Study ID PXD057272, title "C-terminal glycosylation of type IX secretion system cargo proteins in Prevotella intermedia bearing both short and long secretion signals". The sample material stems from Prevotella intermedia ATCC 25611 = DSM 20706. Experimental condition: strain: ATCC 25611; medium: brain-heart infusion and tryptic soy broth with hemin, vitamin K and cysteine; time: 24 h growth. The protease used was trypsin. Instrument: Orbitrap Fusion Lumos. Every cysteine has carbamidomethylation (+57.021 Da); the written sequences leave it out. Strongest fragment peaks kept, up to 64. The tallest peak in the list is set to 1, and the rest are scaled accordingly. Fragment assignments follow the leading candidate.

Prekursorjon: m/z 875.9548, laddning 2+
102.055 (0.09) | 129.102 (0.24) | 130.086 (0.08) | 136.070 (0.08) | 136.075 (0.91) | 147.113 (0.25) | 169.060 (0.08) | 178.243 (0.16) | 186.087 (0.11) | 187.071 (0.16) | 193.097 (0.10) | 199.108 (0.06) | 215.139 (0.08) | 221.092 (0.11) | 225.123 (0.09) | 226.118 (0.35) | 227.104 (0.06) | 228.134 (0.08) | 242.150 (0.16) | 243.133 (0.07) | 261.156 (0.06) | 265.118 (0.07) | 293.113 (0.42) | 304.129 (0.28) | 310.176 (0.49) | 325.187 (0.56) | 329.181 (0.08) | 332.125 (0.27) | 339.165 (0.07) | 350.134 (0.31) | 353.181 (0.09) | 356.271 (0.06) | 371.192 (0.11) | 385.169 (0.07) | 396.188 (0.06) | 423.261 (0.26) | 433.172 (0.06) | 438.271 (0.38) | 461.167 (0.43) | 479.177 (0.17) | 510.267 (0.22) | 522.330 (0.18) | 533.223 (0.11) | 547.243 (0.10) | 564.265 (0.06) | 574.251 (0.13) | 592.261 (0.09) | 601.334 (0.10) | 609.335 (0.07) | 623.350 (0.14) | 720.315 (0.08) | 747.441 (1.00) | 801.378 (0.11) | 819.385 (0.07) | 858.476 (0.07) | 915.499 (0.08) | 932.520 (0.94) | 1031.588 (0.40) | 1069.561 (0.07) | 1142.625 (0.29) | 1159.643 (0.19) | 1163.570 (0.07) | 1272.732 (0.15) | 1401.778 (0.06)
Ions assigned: a1 (102.055), y1-H2O (129.102), y1-NH3 (130.086), imm(Y) (136.075), y1 (147.113), b2-H2O (169.060), internal-GQ (186.087), b2 (187.071), internal-GY-CO (193.097), internal-EL-CO (215.139), internal-GY (221.092), internal-EL-H2O (225.123), internal-QP (226.118), internal-QV (228.134), internal-LQ (242.150), internal-EL (243.133), internal-YE-CO (265.118), internal-YE (293.113), y2 (310.176), internal-PQV (325.187), b3-H2O (332.125), b3 (350.134), internal-ELQ-H2O (353.181), internal-ELQ (371.192), y3 (423.261), internal-PQVI (438.271), b4-H2O (461.167), b4 (479.177), y4 (522.330), a5 (564.265), b5-H2O (574.251), b5 (592.261), internal-PQVIY (601.334), b6 (720.315), y6 (747.441), b7-H2O (801.378), b7 (819.385), y7-NH3 (858.476), y8-NH3 (915.499), y8 (932.520), y9 (1031.588), y10-NH3 (1142.625), y10 (1159.643), y11 (1272.732), y12 (1401.778)
Match: EGYELQVGQPQVIYK
Assignment confidence: very strong, 99%
Competing matches: none found
PTMs: none; Formula: C80H123N19O25; Matched intensity: 85%; Cleavages seen: 11 of 14; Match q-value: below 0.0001; Residues the ladder does not order: E1-G2, G8-Q9, P10-Q11